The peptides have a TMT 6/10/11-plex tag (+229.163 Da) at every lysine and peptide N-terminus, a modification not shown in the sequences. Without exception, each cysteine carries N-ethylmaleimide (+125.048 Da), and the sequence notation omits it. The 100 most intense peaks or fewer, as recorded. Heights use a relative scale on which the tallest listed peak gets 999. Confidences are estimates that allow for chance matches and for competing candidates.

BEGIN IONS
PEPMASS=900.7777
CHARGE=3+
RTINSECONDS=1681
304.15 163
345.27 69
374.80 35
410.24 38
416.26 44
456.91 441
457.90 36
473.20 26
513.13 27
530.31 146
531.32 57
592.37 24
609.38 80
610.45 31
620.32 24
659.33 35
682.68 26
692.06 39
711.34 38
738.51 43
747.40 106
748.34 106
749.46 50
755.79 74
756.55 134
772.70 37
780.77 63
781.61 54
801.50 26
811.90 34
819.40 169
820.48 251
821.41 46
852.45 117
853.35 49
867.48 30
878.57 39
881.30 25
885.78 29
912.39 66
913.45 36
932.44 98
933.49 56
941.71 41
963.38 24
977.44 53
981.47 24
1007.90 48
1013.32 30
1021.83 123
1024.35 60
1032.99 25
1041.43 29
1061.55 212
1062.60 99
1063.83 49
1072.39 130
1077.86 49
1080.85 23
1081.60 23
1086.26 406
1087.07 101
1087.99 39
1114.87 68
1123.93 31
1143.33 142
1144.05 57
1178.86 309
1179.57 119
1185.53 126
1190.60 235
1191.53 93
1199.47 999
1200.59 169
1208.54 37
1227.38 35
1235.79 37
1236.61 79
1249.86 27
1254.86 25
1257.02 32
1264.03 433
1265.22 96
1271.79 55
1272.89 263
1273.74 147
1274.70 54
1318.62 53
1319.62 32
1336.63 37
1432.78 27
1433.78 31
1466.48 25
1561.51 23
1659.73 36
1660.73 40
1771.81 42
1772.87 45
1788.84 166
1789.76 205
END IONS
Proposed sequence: DAGFQALEEQNQVEPREPEER
Estimated confidence: 99%
Molecular formula: C111[13C]4H179N32[15N]O42
Calculated monoisotopic mass: 2699.2990 Da
Precursor mass error: +4.5 ppm
Matched intensity: 60%
Bond coverage: 15 of 20
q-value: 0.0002
Protein's organism: Mus musculus
Observed mass: 2699.311 Da
Ion assignments: 1199.47 [b_19++]; 456.91 [y_7++]; 1264.03 [b_20++]; 1086.26 [b_17++]; 1178.86 [y_20++]; 820.48 [y_13++]; 1190.60 [b_9+]; 1061.55 [b_8+]; 1789.76 [b_14+ isotope]; 819.40 [b_6+]; 1788.84 [b_14+]; 304.15 [y_2+]; 530.31 [y_4+]; 1143.33 [y_19++]; 1021.83 [b_16++]; 1062.60 [b_8+ isotope]; 932.44 [b_7+ or y_15-H2O++]; 1191.53 [b_9+ isotope]; 755.79 [y_12++]; 345.27 [b_1+]; 912.39 [y_7+]; 531.32 [y_4+ isotope]; 1318.62 [b_10+]; 1772.87 [b_14-NH3+ isotope]; 416.26 [b_2+]; 1771.81 [b_14-NH3+]; 1660.73 [b_13+ isotope]; 692.06 [y_11++]; 913.45 [y_7+ isotope]; 1659.73 [b_13+]; 659.33 [y_5+]; 1319.62 [b_10+ isotope]; 1041.43 [y_8+]; 1432.78 [b_11+]; 473.20 [b_3+]; 620.32 [b_4+]; 592.37 [a_4+]

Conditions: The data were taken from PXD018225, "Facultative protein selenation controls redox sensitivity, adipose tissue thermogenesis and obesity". Sample source (organism): Mus musculus. The study developed a mass spectrometric method to detect selenium incorporated into proteins in place of sulfur, focusing on thermogenic adipose tissue in mice. It examined facultative selenocysteine incorporation at cysteine sites such as UCP1 C253 and the effect of dietary selenium supplementation. Protease: trypsin. Recorded with CID fragmentation (instrument: LTQ Orbitrap Velos). The fragment scans are low resolution (about ±0.5 m/z).